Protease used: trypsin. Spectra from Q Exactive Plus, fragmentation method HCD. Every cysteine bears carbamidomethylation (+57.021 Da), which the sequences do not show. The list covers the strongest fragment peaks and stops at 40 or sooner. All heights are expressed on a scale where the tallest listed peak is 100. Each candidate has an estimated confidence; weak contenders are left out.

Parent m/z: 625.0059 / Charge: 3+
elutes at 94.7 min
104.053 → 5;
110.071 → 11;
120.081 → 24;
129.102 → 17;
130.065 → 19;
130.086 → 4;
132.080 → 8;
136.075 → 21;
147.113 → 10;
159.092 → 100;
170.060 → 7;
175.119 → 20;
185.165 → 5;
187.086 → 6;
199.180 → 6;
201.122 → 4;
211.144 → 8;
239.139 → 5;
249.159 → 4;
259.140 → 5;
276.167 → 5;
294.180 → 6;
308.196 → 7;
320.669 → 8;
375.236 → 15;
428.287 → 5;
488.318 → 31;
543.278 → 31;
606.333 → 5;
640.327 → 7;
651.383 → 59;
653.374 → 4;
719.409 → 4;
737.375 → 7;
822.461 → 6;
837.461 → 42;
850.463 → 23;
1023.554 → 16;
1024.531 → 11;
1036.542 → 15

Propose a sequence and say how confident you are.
{"KEGDLPPLWWYIVTR": "firm"}

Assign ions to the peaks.
159.092 = imm W, 651.383 = y5, 837.461 = y6, 488.318 = y4, 543.278 = b5, 850.463 = b8, 136.075 = imm Y, 175.119 = y1, 1023.554 = y7, 375.236 = y3, 1036.542 = b9, 211.144 = internal LP, 320.669 = b6^2, 737.375 = b7, 640.327 = b6, 308.196 = internal LPP, 259.140 = y2-17, 276.167 = y2, 201.122 = internal VT